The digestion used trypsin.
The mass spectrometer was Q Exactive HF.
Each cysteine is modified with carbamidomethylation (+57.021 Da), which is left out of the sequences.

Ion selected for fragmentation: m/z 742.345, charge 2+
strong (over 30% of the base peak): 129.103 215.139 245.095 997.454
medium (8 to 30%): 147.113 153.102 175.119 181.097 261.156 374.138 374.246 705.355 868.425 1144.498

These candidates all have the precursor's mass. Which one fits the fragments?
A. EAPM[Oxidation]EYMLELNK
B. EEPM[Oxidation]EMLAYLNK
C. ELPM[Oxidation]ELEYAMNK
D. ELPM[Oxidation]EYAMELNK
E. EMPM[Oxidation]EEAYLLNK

D (ELPM[Oxidation]EYAMELNK). b and y ions matched to peaks: 3 for A, 3 for B, 5 for C, 7 for D and 3 for E.

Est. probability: 99%
Matched peaks: 129.103 [y1-H2O], 147.113 [y1], 215.139 [a2], 245.095 [int PM[Oxidation]], 261.156 [y2], 374.138 [int PM[Oxidation]E], 374.246 [y3], 705.355 [y6], 868.425 [y7], 997.454 [y8], 1144.498 [y9]